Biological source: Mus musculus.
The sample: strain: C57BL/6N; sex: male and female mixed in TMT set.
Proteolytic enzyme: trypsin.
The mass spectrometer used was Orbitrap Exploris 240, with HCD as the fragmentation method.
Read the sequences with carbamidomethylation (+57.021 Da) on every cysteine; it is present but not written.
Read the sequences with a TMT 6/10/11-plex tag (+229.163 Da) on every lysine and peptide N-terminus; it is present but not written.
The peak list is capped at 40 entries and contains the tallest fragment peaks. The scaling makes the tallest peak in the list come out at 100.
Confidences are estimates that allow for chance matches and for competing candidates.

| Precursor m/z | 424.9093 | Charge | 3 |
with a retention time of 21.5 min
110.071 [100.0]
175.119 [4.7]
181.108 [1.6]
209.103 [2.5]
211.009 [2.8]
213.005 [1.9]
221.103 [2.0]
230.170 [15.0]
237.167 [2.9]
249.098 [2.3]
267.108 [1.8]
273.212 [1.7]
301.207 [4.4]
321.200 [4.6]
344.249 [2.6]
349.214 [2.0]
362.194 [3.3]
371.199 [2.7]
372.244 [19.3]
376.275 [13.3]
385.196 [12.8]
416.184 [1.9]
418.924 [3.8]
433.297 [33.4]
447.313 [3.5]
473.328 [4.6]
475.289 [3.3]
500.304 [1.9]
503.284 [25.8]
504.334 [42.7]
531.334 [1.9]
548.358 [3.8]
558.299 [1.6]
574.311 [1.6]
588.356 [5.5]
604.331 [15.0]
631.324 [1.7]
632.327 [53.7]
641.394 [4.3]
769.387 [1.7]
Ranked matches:
  AAMEHAGK: 0.99
PTMs: only the fixed ones
Formula: C49[13C]8H95N13[15N]2O15S
Bond coverage: 7 of 7
Source protein: Glycerate kinase (Glyctk, Q8QZY2)
Residues: 118-125
Species: Mus musculus
Measured neutral mass: 1271.706 Da
Peak labels: 110.071 Imm-H, 181.108 HA-CO internal, 209.103 HA internal, 230.170 tag ion, 249.098 EH-H2O internal, 267.108 EH internal, 273.212 a1, 301.207 b1, 321.200 y4^2, 344.249 a2, 372.244 b2, 376.275 y1, 385.196 b5^2, 433.297 y2, 475.289 a3, 503.284 b3, 504.334 y3, 604.331 a4, 632.327 b4, 641.394 y4, 769.387 b5